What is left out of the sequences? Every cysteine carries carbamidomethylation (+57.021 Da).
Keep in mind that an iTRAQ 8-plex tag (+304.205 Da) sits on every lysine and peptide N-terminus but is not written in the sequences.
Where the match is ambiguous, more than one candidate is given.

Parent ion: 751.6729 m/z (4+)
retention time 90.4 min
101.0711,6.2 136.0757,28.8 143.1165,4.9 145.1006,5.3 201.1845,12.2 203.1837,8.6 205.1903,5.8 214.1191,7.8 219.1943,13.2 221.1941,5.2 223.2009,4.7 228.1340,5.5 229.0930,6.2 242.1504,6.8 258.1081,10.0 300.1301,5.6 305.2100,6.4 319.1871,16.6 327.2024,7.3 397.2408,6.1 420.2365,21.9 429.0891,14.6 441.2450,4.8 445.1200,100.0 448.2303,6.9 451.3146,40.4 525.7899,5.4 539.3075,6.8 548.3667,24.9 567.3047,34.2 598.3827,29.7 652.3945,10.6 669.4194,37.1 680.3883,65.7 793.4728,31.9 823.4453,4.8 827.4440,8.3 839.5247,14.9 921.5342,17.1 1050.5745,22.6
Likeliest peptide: DFLLQEYGGLNVLVNNAGIAFK [0.90]
Mods: only the fixed ones | Formula: C125[13C]14H219N33[15N]2O38 | Calculated mass: 3002.6691 Da | Mass error: -2.2 ppm | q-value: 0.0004 | Precursor neutral mass: 3002.662 Da | Stretches of unproven order: Y7-A17, G18-I19
Assignments:
451.3146,y1 +K
598.3827,y2 +F
669.4194,y3 +A
839.5247,y5 +GI
420.2365,b1 +D
567.3047,b2 +F
680.3883,b3 +L
793.4728,b4 +L
921.5342,b5 +Q
1050.5745,b6 +E
539.3075,a2
652.3945,a3
214.1191,internal NV
228.1340,internal LN
229.0930,internal NN
242.1504,internal LQ
258.1081,internal QE
300.1301,internal NNA
327.2024,internal LNV
441.2450,internal LVNN
101.0711,Q immonium
136.0757,Y immonium
305.2100,whole tag

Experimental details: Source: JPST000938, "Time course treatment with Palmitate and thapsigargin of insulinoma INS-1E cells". The sample material stems from Rattus rattus. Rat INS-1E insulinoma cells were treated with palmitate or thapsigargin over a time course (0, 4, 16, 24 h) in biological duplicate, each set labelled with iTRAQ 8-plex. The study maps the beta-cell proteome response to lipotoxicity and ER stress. The sample was digested using trypsin. Fragmentation: HCD; instrument: LTQ Orbitrap Velos.